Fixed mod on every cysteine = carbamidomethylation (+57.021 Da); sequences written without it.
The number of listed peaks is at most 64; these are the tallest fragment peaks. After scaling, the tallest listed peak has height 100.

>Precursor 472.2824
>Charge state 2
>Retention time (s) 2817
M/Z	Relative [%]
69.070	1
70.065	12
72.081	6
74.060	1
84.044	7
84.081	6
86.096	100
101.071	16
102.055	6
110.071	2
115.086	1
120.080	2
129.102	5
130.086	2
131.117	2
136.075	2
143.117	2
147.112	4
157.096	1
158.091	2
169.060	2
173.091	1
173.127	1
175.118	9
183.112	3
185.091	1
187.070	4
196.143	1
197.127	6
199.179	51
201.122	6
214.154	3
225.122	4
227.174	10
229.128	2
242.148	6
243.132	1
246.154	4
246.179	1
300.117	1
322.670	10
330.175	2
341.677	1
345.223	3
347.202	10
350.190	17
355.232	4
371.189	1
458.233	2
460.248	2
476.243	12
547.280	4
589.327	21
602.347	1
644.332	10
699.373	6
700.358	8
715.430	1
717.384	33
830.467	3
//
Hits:
  LIQLETAR	99%
Modifications: none
Bonds covered: 7 of 7
Protein: Envoplakin-like (LOC115575925, A0A671TZM8)
Residues: 559-566
Protein's organism: Sparus aurata
Ion assignments: imm. T (74.060); imm. E-H2O (84.044); imm. L/I (86.096); imm. Q (101.071); imm. E (102.055); y1-NH3+ (158.091); int TA (173.091); y1+ (175.118); a2+ (199.179); int IQ-CO (214.154); int LE-H2O (225.122); b2+ (227.174); y2-NH3+ (229.128); int IQ (242.148); int LE (243.132); y2+ (246.154); y3-NH3+ (330.175); y3+ (347.202); y6-H2O++ (350.190); b3+ (355.232); int QLE (371.189); y4-H2O+ (458.233); y4+ (476.243); y5+ (589.327); y6-H2O+ (699.373); y6-NH3+ (700.358); y6+ (717.384); y7+ (830.467)

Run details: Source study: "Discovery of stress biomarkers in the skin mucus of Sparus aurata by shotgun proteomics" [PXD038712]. Sampled organism(s): Sparus aurata. Sample conditions: material: skin mucus; treatment: hypoxia. For digestion, trypsin was used. Run on Q Exactive.